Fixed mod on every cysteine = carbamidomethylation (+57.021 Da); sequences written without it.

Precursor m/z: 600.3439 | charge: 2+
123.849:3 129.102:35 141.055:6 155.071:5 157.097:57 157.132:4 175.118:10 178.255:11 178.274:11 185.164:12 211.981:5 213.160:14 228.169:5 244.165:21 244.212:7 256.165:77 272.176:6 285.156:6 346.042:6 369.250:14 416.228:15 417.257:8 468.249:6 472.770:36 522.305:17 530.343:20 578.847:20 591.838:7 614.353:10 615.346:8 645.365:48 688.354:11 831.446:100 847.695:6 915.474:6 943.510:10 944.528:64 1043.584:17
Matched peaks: 831.446: y6, 256.165: b2, 944.528: y7, 157.097: b1, 645.365: y5, 472.770: y7(2+), 129.102: a1, 530.343: y4, 1043.584: y8, 522.305: y8(2+), 416.228: y6(2+), 369.250: b3, 213.160: internal-VL, 185.164: internal-VL-CO, 175.118: y1, 417.257: y3, 591.838: precursor-NH3(2+), 228.169: a2
Putative IDs: {"[Carbamyl]-LVLWDINKR": "90%"}
PTMs: carbamylation on the N-terminus
Calculated mass: 1198.6822 Da
Mass error: -7.5 ppm
Bonds covered: 7 of 8
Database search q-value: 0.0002
Protein match: 17-beta-hydroxysteroid dehydrogenase 13 (Hsd17b13, Q8VCR2)
Stretches of unproven order: N7-K8

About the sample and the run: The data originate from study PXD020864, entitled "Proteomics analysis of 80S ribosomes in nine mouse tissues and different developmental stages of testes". Source species: Mus musculus. Sample conditions: material: liver; time: adult; extract: 80S ribosome (monosome) proteins. Protease: trypsin. MS2 spectra: HCD, acquired on Orbitrap Fusion Lumos.